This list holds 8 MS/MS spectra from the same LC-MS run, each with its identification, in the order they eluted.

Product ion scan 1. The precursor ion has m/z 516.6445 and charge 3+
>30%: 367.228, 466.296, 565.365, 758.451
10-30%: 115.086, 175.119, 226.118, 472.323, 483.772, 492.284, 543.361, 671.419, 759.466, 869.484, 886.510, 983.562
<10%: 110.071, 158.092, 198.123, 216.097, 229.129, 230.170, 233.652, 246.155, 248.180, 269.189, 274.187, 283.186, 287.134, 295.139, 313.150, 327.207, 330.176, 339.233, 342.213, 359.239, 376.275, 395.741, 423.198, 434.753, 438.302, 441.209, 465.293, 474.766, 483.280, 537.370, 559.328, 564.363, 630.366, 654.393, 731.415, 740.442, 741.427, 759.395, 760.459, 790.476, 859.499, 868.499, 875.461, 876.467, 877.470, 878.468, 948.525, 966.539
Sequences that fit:
- [+229.1629]-HVVPQSQAILAR (confidence 0.99)
Modified residues: a TMT 6/10/11-plex tag on the N-terminus
Chemical formula: C66[13C]4H119N20[15N]O18
Calculated monoisotopic mass: 1546.9147 Da
Annotation:
mz,ion
110.071,H immonium
158.092,y1-NH3
175.119,y1
198.123,int. PQ-CO
216.097,int. QS
226.118,int. PQ
229.129,y2-NH3
230.170,intact tag
233.652,b2(2+)
246.155,y2
283.186,b3(2+)
287.134,int. SQA
295.139,int. PQS-H2O
313.150,int. PQS
339.233,a1
342.213,y3-NH3
359.239,y3
367.228,b1
395.741,b5(2+)
434.753,y8-H2O(2+)
438.302,a2
441.209,int. PQSQ
466.296,b2
472.323,y4
483.280,y9-H2O(2+)
483.772,y9-NH3(2+)
492.284,y9(2+)
537.370,a3
543.361,y5
565.365,b3
654.393,y6-NH3
671.419,y6
740.442,y7-H2O
741.427,y7-NH3
758.451,y7
790.476,b5
859.499,b6-H2O
868.499,y8-H2O
869.484,y8-NH3
886.510,y8
966.539,y9-NH3
983.562,y9

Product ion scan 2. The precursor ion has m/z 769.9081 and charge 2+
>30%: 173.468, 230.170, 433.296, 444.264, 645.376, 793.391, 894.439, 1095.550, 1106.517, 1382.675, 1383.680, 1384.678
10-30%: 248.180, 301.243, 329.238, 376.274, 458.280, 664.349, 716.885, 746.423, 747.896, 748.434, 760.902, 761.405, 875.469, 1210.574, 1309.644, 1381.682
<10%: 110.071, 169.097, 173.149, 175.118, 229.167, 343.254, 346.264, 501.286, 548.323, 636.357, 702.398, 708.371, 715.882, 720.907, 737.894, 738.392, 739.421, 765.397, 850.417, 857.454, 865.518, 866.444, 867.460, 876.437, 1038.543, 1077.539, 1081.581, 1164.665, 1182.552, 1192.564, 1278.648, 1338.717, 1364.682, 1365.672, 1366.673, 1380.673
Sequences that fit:
- [+229.1629]-VDGYETPDGK[+229.1629] (confidence 0.99)
Modified residues: a TMT 6/10/11-plex tag on the N-terminus and a TMT 6/10/11-plex tag on K10
Chemical formula: C62[13C]8H109N13[15N]2O23
Calculated monoisotopic mass: 1537.8030 Da
Annotation:
mz,ion
230.170,intact tag
301.243,a1
329.238,b1
376.274,y1
433.296,y2
444.264,b2
501.286,b3
548.323,y3
636.357,a4
645.376,y4
664.349,b4
746.423,y5
760.902,prec-H2O(2+)
761.405,prec-H2O(2+) isotope
765.397,a5
793.391,b5
857.454,y6-H2O
866.444,a6
875.469,y6
894.439,b6
1077.539,y8-H2O
1095.550,y8
1106.517,b8
1192.564,y9-H2O
1210.574,y9

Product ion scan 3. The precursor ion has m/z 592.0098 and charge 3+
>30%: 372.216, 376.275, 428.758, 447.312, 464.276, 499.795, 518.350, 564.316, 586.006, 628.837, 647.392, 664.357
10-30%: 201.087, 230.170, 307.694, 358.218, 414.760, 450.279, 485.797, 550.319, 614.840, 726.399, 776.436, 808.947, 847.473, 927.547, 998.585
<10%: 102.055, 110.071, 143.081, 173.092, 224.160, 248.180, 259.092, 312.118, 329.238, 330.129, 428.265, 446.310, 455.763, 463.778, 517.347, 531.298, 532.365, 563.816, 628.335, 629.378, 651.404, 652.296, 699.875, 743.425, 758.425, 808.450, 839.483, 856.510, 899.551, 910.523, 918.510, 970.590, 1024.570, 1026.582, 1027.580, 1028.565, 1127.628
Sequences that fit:
- [+229.1629]-RVEELAAEEAAK[+229.1629] (confidence 0.99)
Modified residues: a TMT 6/10/11-plex tag on the N-terminus and a TMT 6/10/11-plex tag on K12
Chemical formula: C71[13C]8H134N18[15N]2O25
Calculated monoisotopic mass: 1773.0038 Da
Annotation:
mz,ion
102.055,E immonium
143.081,int. AA
173.092,int. AE-CO
201.087,int. AE
224.160,y2(2+)
230.170,intact tag
259.092,int. EE
307.694,b3(2+)
312.118,int. AEE-H2O
330.129,int. AEE
372.216,b4(2+)
376.275,y1
428.758,b5(2+)
447.312,y2
455.763,b6-NH3(2+)
464.276,b6(2+)
499.795,b7(2+)
518.350,y3
564.316,b8(2+)
586.006,prec-H2O(3+)
628.837,b9(2+)
629.378,y4-H2O
647.392,y4
664.357,b10(2+)
699.875,b11(2+)
726.399,b4-NH3
743.425,b4
758.425,y5-H2O
776.436,y5
839.483,b5-NH3
847.473,y6
856.510,b5
899.551,a6
910.523,b6-NH3
918.510,y7
927.547,b6
970.590,a7
998.585,b7
1127.628,b8

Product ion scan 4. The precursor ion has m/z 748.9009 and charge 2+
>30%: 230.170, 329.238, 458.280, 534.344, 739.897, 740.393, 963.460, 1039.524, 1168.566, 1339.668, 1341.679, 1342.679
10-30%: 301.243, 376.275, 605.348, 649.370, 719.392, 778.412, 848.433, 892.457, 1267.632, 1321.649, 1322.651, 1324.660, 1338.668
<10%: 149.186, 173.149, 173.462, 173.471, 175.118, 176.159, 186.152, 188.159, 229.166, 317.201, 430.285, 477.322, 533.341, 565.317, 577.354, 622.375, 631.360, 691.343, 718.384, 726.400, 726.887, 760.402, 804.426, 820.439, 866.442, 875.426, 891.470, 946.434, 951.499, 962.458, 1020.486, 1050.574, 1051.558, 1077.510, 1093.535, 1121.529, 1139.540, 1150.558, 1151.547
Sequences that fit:
- [+229.1629]-VEFNEDGTK[+229.1629] (confidence 0.99)
Modified residues: a TMT 6/10/11-plex tag on the N-terminus and a TMT 6/10/11-plex tag on K9
Chemical formula: C60[13C]8H107N13[15N]2O22
Calculated monoisotopic mass: 1495.7924 Da
Annotation:
mz,ion
230.170,intact tag
301.243,a1
329.238,b1
376.275,y1
430.285,a2
458.280,b2
477.322,y2
534.344,y3
577.354,a3
605.348,b3
631.360,y4-H2O
649.370,y4
719.392,b4
739.897,prec-H2O(2+)
740.393,prec-NH3(2+)
760.402,y5-H2O
778.412,y5
820.439,a5
848.433,b5
875.426,y6-NH3
892.457,y6
946.434,b6-NH3
963.460,b6
1020.486,b7
1039.524,y7
1093.535,a8
1121.529,b8
1150.558,y8-H2O
1151.547,y8-NH3
1168.566,y8

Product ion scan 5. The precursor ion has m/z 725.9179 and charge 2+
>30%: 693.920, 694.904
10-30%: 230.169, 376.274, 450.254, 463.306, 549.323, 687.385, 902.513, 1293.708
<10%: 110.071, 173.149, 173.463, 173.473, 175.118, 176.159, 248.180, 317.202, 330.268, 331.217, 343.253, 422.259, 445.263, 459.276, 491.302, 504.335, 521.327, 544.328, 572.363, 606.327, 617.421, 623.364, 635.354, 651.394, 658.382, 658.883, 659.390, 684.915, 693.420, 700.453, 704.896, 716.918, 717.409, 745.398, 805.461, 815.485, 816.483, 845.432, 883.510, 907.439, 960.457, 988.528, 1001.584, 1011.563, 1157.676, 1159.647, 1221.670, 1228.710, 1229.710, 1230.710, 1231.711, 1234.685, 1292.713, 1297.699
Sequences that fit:
- [+229.1629]-TQLDM[+15.9949]LQK[+229.1629] (confidence 0.90)
Modified residues: a TMT 6/10/11-plex tag on the N-terminus, oxidation on M5 and a TMT 6/10/11-plex tag on K8
Chemical formula: C57[13C]8H113N13[15N]2O19S
Calculated monoisotopic mass: 1449.8267 Da
Annotation:
mz,ion
230.169,intact tag
331.217,b1
376.274,y1
459.276,b2
504.335,y2
572.363,b3
617.421,y3
659.390,a4
687.385,b4
693.920,prec-CH4SO(2+)
700.453,y4-CH4SO
716.918,prec-H2O(2+)
717.409,prec-NH3(2+)
815.485,y5-CH4SO
883.510,b6-CH4SO
1011.563,b7-CH4SO

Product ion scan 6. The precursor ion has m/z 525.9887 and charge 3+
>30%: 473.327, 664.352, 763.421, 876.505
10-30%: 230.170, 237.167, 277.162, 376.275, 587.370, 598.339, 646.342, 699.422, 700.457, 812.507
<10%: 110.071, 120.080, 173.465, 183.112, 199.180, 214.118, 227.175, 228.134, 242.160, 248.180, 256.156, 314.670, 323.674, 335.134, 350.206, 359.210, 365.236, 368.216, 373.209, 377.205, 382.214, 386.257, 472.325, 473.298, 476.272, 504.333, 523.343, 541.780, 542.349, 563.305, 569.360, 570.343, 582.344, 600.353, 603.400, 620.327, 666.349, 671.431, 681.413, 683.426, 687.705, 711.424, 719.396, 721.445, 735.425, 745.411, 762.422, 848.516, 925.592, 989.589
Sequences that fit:
- [+229.1629]-M[+15.9949]VSTVILNPK[+229.1629] (confidence 0.99)
Modified residues: a TMT 6/10/11-plex tag on the N-terminus, oxidation on M1 and a TMT 6/10/11-plex tag on K10
Chemical formula: C65[13C]8H128N14[15N]2O19S
Calculated monoisotopic mass: 1574.9471 Da
Annotation:
mz,ion
199.180,int. IL-CO
227.175,int. IL
228.134,int. LN
230.170,intact tag
237.167,y2(2+)
376.275,y1
377.205,b1
473.327,y2
476.272,b2
563.305,b3
569.360,y3-H2O
570.343,y3-NH3
587.370,y3
600.353,b4-CH4SO
646.342,b4-H2O
664.352,b4
683.426,y4-NH3
699.422,b5-CH4SO
700.457,y4
735.425,a5
745.411,b5-H2O
763.421,b5
812.507,b6-CH4SO
848.516,a6
876.505,b6
925.592,b7-CH4SO
989.589,b7

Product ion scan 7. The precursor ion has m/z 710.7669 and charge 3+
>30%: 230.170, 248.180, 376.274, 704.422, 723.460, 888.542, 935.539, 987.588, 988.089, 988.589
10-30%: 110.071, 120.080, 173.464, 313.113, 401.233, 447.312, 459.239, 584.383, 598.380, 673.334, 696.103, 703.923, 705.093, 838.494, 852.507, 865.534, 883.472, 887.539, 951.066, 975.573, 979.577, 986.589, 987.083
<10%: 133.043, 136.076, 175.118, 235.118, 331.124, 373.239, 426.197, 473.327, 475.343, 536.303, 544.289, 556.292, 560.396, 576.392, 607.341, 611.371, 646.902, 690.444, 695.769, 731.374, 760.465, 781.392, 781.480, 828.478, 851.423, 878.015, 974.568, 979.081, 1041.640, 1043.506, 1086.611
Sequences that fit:
- [+229.1629]-GNPLLNK[+229.1629]PDFTVK[+229.1629] (confidence 0.99)
Modified residues: a TMT 6/10/11-plex tag on the N-terminus, a TMT 6/10/11-plex tag on K7 and a TMT 6/10/11-plex tag on K13
Chemical formula: C90[13C]12H167N20[15N]3O25
Calculated monoisotopic mass: 2129.2817 Da
Annotation:
mz,ion
120.080,F immonium
230.170,intact tag
373.239,a2
376.274,y1
401.233,b2
475.343,y2
576.392,y3
598.380,b7(2+)
611.371,b4
646.902,b8(2+)
703.923,y8(2+)
704.422,b9(2+)
705.093,prec-NH3(3+)
723.460,y4
760.465,y9(2+)
828.478,b11(2+)
838.494,b6
865.534,y11(2+)
878.015,b12(2+)
935.539,y6

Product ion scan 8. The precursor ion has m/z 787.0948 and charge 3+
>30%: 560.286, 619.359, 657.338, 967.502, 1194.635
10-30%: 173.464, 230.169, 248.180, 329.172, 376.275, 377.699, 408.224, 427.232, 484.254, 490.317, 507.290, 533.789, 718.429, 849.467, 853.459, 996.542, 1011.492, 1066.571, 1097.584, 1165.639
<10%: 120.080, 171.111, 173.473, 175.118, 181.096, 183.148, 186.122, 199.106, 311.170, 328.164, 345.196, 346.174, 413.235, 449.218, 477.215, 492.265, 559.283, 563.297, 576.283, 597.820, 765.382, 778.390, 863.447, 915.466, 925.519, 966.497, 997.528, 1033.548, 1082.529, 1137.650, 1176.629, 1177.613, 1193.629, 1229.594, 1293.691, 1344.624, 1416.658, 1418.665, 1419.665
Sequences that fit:
- [+229.1629]-SQDPPVNVVPTFMVENK[+229.1629] (confidence 0.99)
Modified residues: a TMT 6/10/11-plex tag on the N-terminus and a TMT 6/10/11-plex tag on K17
Chemical formula: C100[13C]8H173N23[15N]2O31S
Calculated monoisotopic mass: 2358.2659 Da
Annotation:
mz,ion
120.080,F immonium
171.111,int. PT-CO
181.096,int. PT-H2O
199.106,int. PT
230.169,intact tag
311.170,int. PVN
328.164,int. PTF-H2O
346.174,int. PTF
376.275,y1
408.224,int. PPVN
477.215,int. PTFM
490.317,y2
507.290,int. PPVNV
560.286,b3
576.283,int. PTFMV
597.820,y8(2+)
619.359,y3
657.338,b4
718.429,y4
849.467,y5
853.459,b6
967.502,b7
996.542,y6
1066.571,b8
1097.584,y7
1137.650,a9
1165.639,b9
1176.629,y8-H2O
1177.613,y8-NH3
1194.635,y8

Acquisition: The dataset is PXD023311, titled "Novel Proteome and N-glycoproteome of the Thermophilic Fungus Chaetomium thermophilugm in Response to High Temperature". Sample from Thermochaetoides thermophila. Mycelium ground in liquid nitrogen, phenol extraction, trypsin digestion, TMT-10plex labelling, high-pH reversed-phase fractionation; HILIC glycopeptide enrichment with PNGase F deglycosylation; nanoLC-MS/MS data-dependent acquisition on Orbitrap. Recorded for this sample: strain: CGMCC 3.17990; material: mycelium; medium: CCM medium; time: 3 days growth; temperature: 30, 50 and 55 °C mixed in one TMT set; fraction: 5. The enzyme used for digestion was trypsin. These are HCD spectra acquired on Q Exactive Plus.